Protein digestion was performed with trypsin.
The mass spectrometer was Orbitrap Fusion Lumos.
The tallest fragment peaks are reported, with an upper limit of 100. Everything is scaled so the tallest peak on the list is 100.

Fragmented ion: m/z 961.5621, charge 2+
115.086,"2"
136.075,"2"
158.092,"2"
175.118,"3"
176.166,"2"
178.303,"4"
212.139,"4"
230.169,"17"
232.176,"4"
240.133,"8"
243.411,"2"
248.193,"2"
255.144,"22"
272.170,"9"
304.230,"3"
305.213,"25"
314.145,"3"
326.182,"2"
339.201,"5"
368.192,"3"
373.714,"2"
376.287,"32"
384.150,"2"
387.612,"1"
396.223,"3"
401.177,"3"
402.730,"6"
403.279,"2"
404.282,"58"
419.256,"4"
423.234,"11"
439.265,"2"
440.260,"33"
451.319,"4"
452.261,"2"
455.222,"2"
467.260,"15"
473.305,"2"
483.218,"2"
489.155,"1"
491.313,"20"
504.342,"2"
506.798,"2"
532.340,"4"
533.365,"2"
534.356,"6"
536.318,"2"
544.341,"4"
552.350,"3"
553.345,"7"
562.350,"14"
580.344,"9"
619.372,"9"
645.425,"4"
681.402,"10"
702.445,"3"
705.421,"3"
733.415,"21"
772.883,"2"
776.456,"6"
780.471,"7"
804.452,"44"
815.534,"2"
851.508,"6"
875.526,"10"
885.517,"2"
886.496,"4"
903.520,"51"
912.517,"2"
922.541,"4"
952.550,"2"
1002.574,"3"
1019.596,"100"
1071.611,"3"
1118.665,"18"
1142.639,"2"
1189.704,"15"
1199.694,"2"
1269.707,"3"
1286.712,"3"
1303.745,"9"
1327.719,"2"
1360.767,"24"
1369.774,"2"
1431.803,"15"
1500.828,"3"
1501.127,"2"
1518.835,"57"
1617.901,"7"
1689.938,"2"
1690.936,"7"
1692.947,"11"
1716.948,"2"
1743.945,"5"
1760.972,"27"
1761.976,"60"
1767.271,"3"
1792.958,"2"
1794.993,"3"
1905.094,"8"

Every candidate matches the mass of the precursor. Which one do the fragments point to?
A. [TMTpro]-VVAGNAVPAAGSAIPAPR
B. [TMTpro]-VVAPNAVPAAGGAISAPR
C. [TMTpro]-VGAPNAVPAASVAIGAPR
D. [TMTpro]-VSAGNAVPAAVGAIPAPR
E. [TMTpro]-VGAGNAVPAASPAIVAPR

[TMTpro]-VSAGNAVPAAVGAIPAPR, labeled D. Compare the matched b and y ions: 7 for A, 4 for B, 6 for C, 25 for D and 7 for E.

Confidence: secure
Assignments: y1 (175.12), y2 (272.17), y4 (440.26), y5 (553.35), y7 (681.40), y8 (780.47), y9 (851.51), y10 (922.54), y11 (1019.60), y12 (1118.67), y13 (1189.70), y14 (1303.75), y15 (1360.77), y16 (1431.80), y17 (1518.84), b1 (404.28), b2 (491.31), b3 (562.35), b4 (619.37), b5 (733.42), b6 (804.45), b7 (903.52), b9 (1071.61), b10 (1142.64), b13 (1369.77), y1-NH3 (158.09), y2-NH3 (255.14), y3-NH3 (326.18), y4-NH3 (423.23), y5-NH3 (536.32), y11-NH3 (1002.57), y14-NH3 (1286.71), y17-H2O (1500.83), b2-H2O (473.31), b3-H2O (544.34), b7-H2O (885.52), b7-NH3 (886.50), a1 (376.29), a3 (534.36), a5 (705.42), a6 (776.46), a7 (875.53), prec-H2O++ (952.55), PAA internal (240.13), AGNA internal (314.15), AVPA internal (339.20), PAAVG internal (396.22), PAAVGA internal (467.26), whole tag (305.21)